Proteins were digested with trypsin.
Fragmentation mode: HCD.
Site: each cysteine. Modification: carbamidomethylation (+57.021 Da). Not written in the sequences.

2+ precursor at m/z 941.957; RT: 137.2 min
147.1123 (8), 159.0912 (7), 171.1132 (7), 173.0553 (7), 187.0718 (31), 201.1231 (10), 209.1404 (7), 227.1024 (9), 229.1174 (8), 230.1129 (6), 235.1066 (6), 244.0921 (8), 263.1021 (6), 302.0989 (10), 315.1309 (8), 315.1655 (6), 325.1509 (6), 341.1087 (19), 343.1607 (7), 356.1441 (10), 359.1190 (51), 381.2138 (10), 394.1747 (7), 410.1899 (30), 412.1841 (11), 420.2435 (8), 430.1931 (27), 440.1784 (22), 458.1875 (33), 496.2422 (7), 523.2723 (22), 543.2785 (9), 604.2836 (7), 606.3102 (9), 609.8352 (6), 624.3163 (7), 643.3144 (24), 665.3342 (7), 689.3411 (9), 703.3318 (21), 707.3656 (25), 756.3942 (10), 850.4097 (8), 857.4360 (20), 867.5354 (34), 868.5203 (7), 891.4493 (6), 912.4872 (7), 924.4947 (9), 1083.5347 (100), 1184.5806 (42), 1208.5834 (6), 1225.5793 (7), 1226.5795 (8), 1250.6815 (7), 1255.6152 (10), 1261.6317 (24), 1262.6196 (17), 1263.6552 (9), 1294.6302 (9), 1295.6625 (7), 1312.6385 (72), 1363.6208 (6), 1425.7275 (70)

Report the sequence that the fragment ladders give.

The precursor m/z of 941.957 at charge 2+ translates to a neutral mass of 1881.899 Da.

y ions read from the C-terminal end; the starting point is water plus a proton (19.018):
y1 147.1123: +128.0945 = K
y3 381.2138: +234.1015 = tentatively A + Y, or F + S, or H + P, order unknown
y4 496.2422: +115.0284 = D
y5 643.3144: +147.0722 = F
y6 756.3942: +113.0798 = L/I
y7 857.4360: +101.0418 = T
y9 1083.5347: +226.0987 = tentatively E + P, order unknown
y10 1184.5806: +101.0459 = T
y11 1255.6152: +71.0346 = A
y12 1312.6385: +57.0233 = G
y13 1425.7275: +113.0890 = L/I
What remains between the final y ion and the whole peptide (MH+)? 457.18 = an open gap

b series, read from the N-terminus, starting from a proton (1.007):
b2 173.0553: +172.0480 = tentatively D + G, order unknown
b3 302.0989: +129.0436 = E
b4 359.1190: +57.0201 = G
b5 458.1875: +99.0685 = V

The steps fix [172.0480]EGVLGAT[226.0987]TLFD[234.1015]K, where a mass stands for residues that they leave open. L stands for leucine or isoleucine, which have the same mass.

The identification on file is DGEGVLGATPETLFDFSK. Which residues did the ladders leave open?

172.0480 = DG (calculated 172.048)
226.0987 = PE (calculated 226.095)
234.1015 = FS (calculated 234.100)
Its calculated mass is 1881.900 Da, and the precursor gives 1881.899.

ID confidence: confident, 99%
Identified fragments: 147.1123 y1 | 171.1132 LG internal | 173.0553 b2 | 187.0718 GE internal | 227.1024 PE internal | 230.1129 GAT internal | 235.1066 FS internal | 244.0921 GEG internal | 263.1021 FD internal | 302.0989 b3 | 341.1087 b4-18 | 343.1607 GEGV internal | 359.1190 b4 | 381.2138 y3 | 430.1931 a5 | 440.1784 b5-18 | 458.1875 b5 | 496.2422 y4 | 643.3144 y5 | 703.3318 PETLFD internal | 756.3942 y6 | 857.4360 y7 | 1083.5347 y9 | 1184.5806 y10 | 1255.6152 y11 | 1294.6302 y12-18 | 1312.6385 y12 | 1425.7275 y13